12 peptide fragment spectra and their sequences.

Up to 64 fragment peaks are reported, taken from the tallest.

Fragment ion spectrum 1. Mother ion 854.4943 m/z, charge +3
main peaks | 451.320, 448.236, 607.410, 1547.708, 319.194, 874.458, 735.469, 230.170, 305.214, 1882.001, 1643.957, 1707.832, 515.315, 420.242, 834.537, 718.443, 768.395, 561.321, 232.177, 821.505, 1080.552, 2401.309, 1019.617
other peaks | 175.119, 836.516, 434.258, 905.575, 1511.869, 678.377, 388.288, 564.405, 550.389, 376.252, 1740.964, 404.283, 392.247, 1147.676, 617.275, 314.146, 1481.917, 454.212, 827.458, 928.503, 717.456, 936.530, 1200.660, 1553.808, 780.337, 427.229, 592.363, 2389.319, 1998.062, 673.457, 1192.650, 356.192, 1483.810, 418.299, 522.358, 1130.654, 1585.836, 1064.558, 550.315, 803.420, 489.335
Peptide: [+304.2071]-SASQSSLDK[+304.2071]LDQELK[+304.2071] (0.99)
Fragment matches:
ion	m/z
cleaved tag	305.214
b1	392.247
y1	451.320
b3	550.315
y2	564.405
b4	678.377
y4	821.505
y5	936.530
b8	1080.552
y7	1481.917
b11	1740.964
b13	1998.062

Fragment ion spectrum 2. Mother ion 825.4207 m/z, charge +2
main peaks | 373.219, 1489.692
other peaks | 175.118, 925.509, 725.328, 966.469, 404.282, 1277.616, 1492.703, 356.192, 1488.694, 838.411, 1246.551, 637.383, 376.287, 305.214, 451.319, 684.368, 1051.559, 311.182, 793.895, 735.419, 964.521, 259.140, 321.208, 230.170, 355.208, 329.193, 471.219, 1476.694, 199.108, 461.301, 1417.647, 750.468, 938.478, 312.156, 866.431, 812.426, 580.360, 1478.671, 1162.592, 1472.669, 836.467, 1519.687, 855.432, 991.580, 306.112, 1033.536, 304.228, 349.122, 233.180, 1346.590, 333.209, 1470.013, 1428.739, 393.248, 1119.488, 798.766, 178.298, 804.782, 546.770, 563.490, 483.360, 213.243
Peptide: [+304.2071]-VGC[+45.9877]DLQPVDPTR (0.90)
Fragment matches:
ion	m/z
y1	175.118
PT internal	199.108
y2-17	259.140
cleaved tag	305.214
PVD internal	312.156
y3-18	355.208
y3-17	356.192
y3	373.219
a1	376.287
b1	404.282
b2	461.301
y4-17	471.219
y6	684.368
b4	725.328
y7	812.426
b5	838.411
y8	925.509
a6	938.478
b6	966.469
b8	1162.592
y11	1246.551
b9	1277.616

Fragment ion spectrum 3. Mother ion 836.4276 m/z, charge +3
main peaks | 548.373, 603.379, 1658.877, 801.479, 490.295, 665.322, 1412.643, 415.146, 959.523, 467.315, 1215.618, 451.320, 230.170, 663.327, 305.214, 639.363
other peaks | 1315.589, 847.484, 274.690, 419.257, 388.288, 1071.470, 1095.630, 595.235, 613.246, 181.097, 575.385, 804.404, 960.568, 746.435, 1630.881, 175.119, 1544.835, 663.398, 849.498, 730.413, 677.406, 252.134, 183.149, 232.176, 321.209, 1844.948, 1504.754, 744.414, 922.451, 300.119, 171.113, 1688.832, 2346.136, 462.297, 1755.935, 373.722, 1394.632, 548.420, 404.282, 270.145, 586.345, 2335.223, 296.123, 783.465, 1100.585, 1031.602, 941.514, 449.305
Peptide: [+304.2071]-DQDK[+304.2071]PPFGSFDSGASTSR (0.90)
Fragment matches:
ion	m/z
y1	175.119
y5-18^2+	252.134
cleaved tag	305.214
b3	663.327
y7	665.322
y11	1071.470
b4	1095.630
y13	1315.589
y14-18	1394.632
y14	1412.643
y15	1844.948

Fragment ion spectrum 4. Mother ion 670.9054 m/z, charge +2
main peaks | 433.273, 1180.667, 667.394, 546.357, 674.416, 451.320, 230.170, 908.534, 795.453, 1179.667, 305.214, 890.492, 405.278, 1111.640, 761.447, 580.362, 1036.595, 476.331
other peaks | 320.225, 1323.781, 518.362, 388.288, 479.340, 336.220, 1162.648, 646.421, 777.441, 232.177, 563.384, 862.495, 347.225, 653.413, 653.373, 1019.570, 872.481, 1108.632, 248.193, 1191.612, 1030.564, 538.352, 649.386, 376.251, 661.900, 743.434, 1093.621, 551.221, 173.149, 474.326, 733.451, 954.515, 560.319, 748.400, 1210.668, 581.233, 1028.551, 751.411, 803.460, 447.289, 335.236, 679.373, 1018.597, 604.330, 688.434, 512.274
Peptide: [+304.2071]-AAVAADSK[+304.2071] (0.99)
Fragment matches:
ion	m/z
cleaved tag	305.214
b1	376.251
b2	447.289
y1	451.320
a3	518.362
y2	538.352
b3	546.357
y3	653.373
parent-18^2+	661.900
b5	688.434
y5-18	777.441
y5	795.453
b6	803.460
a7	862.495
b7-18	872.481
b7	890.492

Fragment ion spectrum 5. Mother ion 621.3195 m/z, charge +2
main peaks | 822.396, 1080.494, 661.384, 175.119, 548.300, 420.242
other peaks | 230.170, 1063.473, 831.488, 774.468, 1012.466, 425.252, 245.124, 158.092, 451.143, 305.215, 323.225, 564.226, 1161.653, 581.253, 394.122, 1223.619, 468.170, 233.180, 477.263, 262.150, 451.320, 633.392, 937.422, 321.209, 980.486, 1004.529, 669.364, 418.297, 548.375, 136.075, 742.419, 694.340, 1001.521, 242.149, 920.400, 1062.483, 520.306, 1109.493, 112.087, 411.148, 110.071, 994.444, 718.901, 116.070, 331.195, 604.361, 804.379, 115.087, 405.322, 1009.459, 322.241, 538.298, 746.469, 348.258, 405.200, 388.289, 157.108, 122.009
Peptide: [+304.2071]-DGALLGC[+45.9877]SR (0.90)
Fragment matches:
ion	m/z
immonium R-17	112.087
y1-18	157.108
y1-17	158.092
y1	175.119
GAL internal	242.149
y2-17	245.124
y2	262.150
cleaved tag	305.215
y3-17	394.122
y3	411.148
b1	420.242
y4-17	451.143
y4	468.170
b2	477.263
a3	520.306
b3	548.300
y5-17	564.226
y5	581.253
a4	633.392
b4	661.384
y6	694.340
a5	746.469
b5	774.468
y8-18	804.379
y8	822.396
b6	831.488
b7	980.486

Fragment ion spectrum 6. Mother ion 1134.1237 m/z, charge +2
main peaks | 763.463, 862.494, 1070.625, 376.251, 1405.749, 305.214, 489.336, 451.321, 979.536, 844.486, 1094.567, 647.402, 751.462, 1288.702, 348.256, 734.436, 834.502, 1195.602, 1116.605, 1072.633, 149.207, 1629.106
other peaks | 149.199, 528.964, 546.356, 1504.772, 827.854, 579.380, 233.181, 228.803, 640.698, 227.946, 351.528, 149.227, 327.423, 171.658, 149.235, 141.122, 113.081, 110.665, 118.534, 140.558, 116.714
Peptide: [+304.2071]-ALGTSQPLTDSEPSQK[+304.2071] (0.99)
Fragment matches:
ion	m/z
cleaved tag	305.214
a1	348.256
b1	376.251
y1	451.321
b2	489.336
b3	546.356
y2	579.380
b4	647.402
b5	734.436
y4	763.463
a6	834.502
b6-18	844.486
b6	862.494
y6	979.536
b8	1072.633
y7	1094.567
y8	1195.602
b10	1288.702
y10	1405.749
b12	1504.772

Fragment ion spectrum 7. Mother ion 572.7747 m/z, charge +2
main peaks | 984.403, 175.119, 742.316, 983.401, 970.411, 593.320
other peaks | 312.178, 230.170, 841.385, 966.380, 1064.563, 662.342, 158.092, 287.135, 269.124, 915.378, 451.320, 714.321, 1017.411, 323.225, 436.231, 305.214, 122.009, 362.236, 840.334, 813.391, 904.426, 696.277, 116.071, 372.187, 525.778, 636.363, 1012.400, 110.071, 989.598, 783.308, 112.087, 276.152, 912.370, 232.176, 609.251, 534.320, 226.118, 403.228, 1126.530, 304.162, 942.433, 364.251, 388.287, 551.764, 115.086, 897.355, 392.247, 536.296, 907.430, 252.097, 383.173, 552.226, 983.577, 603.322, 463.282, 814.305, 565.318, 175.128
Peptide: [+304.2071]-GSSGC[+45.9877]VER (0.90)
Fragment matches:
ion	m/z
immonium R-17	112.087
y1-17	158.092
y1	175.119
y2-17	287.135
y2	304.162
cleaved tag	305.214
b1	362.236
y3	403.228
b3	536.296
y4	552.226
b4	593.320
y5	609.251
y6	696.277
a5	714.321
b5	742.316
y7	783.308
a6	813.391
b6	841.385

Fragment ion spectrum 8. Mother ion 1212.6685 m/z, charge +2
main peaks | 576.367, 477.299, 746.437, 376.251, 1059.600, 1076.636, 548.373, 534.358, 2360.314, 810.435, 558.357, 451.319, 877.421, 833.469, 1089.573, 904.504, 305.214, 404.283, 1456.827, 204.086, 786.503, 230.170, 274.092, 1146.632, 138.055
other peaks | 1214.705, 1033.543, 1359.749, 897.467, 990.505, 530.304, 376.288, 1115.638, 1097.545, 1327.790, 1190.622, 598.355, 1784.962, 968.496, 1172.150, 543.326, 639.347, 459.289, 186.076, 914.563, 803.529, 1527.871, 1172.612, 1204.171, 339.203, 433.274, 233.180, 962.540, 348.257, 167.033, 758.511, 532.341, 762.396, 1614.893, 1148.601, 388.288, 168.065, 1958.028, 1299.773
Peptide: [+304.2071]-ATVPLQSNVIEASPDM[+15.9949]K[+304.2071] (0.99)
Fragment matches:
ion	m/z
cleaved tag	305.214
PLQ internal	339.203
a1	348.257
b1	376.251
y1	451.319
b2-18	459.289
b2	477.299
y2-64	534.358
a3	548.373
b3-18	558.357
b3	576.367
y2	598.355
PLQSNV internal	639.347
y4-64	746.437
a5	758.511
b5	786.503
y4	810.435
y5-64	833.469
y5	897.467
y6-64	904.504
b6	914.563
y6	968.496
y7-64	1033.543
y7	1097.545
b8	1115.638
y8-64	1146.632
b9	1214.705
b10	1327.790
y10-64	1359.749
b11	1456.827
b12	1527.871
b13	1614.893
y14-64	1784.962

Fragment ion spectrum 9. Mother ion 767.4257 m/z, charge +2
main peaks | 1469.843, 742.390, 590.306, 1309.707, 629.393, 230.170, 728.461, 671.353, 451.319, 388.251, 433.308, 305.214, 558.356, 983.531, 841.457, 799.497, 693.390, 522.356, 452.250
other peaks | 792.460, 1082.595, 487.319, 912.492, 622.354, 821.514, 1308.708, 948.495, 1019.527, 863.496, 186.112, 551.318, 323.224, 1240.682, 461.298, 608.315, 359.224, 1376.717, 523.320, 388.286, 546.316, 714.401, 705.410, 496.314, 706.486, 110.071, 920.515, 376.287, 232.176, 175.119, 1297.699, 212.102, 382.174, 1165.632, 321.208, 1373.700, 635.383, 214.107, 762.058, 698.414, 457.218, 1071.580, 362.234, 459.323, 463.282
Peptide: [+304.2071]-M[+15.9949]VAAVAC[+45.9877]AK[+304.2071] (0.90)
Fragment matches:
ion	m/z
cleaved tag	305.214
y1-18	433.308
y1	451.319
b1	452.250
b2-64	487.319
y2	522.356
a2	523.320
b2	551.318
b3-64	558.356
b3	622.354
b4-64	629.393
y3	671.353
b4	693.390
b5-64	728.461
y4	742.390
b5	792.460
b6-64	799.497
y5	841.457
b6	863.496
y6	912.492
b7-64	948.495
y7	983.531
b8-64	1019.527
y8	1082.595

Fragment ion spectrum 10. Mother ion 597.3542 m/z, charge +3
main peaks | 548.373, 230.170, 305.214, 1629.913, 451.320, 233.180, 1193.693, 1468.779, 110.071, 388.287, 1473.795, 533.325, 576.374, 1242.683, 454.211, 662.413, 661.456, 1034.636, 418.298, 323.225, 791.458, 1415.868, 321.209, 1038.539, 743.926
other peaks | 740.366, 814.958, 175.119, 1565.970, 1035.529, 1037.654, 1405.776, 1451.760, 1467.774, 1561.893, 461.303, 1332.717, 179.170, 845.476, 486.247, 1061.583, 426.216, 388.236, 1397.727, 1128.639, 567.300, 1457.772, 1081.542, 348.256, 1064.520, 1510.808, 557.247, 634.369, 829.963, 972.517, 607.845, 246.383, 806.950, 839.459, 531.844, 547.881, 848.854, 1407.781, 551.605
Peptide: [+304.2071]-C[+45.9877]LK[+304.2071]ENPK[+304.2071] (0.90)
Fragment matches:
ion	m/z
cleaved tag	305.214
a1	426.216
y1	451.320
b1	454.211
y2	548.373
b2	567.300
y3	662.413
y4	791.458
b4	1128.639
b5	1242.683

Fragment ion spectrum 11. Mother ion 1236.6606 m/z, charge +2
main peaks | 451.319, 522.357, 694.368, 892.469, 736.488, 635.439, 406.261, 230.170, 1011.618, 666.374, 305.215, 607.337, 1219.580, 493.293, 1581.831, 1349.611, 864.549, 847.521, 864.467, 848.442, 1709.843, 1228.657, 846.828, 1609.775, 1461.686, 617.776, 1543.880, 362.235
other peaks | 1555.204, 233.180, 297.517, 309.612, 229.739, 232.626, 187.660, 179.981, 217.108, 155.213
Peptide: [+304.2071]-TSNSPTPDDELFQTLAK[+304.2071] (0.99)
Fragment matches:
ion	m/z
cleaved tag	305.215
b1	406.261
y1	451.319
b2	493.293
y2	522.357
b3	607.337
y3	635.439
a4	666.374
b4	694.368
y4	736.488
y5-17	847.521
y5	864.549
b6	892.469
y6	1011.618
b9	1219.580

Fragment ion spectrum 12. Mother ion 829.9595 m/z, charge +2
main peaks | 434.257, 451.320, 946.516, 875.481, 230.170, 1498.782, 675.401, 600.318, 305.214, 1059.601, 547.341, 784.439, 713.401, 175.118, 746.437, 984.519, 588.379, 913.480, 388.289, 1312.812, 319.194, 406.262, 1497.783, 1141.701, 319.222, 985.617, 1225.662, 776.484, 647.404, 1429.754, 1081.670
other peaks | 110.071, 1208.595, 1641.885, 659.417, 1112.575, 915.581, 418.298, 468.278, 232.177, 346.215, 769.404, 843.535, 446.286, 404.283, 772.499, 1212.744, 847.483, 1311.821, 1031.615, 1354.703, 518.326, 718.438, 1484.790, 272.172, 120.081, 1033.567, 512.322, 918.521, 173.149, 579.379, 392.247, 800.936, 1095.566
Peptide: [+304.2071]-ELQAEALC[+45.9877]K[+304.2071] (0.90)
Fragment matches:
ion	m/z
cleaved tag	305.214
a1	406.262
b1	434.257
y1	451.320
b2	547.341
y2	600.318
a3	647.404
b3	675.401
y3	713.401
a4	718.438
b4	746.437
y4	784.439
a5	847.483
b5	875.481
y5	913.480
a6	918.521
b6	946.516
y6	984.519
b7	1059.601
y7	1112.575
b8	1208.595
y8	1225.662

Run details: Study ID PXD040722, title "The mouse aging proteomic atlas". Sample: Mus musculus. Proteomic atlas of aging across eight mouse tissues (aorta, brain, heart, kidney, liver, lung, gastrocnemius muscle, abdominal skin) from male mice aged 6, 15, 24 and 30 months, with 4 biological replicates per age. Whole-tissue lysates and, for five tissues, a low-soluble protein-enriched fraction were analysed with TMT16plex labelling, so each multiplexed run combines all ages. The peptides come from proteins digested with trypsin. The peptides were measured on Orbitrap Fusion Lumos.